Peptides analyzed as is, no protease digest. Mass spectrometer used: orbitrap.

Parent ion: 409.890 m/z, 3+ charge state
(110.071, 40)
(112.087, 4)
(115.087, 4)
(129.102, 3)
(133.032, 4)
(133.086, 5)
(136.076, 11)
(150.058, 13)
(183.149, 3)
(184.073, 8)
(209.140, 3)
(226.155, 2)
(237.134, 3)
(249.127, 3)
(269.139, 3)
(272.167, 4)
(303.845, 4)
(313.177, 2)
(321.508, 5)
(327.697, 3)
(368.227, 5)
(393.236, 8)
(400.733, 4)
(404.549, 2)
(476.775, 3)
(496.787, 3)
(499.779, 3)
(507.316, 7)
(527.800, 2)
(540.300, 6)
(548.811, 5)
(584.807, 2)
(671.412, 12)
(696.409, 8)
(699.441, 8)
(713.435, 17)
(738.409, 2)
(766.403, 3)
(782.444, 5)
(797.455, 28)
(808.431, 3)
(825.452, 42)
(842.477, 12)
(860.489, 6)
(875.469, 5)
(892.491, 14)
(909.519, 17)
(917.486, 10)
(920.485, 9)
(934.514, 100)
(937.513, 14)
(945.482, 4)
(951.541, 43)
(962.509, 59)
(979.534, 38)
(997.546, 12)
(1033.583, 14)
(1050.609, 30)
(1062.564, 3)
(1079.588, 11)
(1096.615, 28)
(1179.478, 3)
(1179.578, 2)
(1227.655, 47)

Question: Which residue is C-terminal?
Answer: It is methionine (M).

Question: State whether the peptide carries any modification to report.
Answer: No, there is none to report.

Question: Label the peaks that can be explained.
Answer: 110.071 (immonium H), 112.087 (immonium R-NH3), 150.058 (y1+), 249.127 (y2+), 696.409 (b5-NH3+), 713.435 (b5+), 825.452 (b6-NH3+), 842.477 (b6+), 951.541 (a7+), 962.509 (b7-NH3+), 979.534 (b7+), 1227.655 (precursor+)

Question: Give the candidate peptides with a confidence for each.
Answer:
1. RLRMREHVM (99%)

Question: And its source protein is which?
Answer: Nucleobindin-1 (NUCB1, Q02818), residues 293 to 301; the same sequence is also encoded elsewhere (other genes: 1).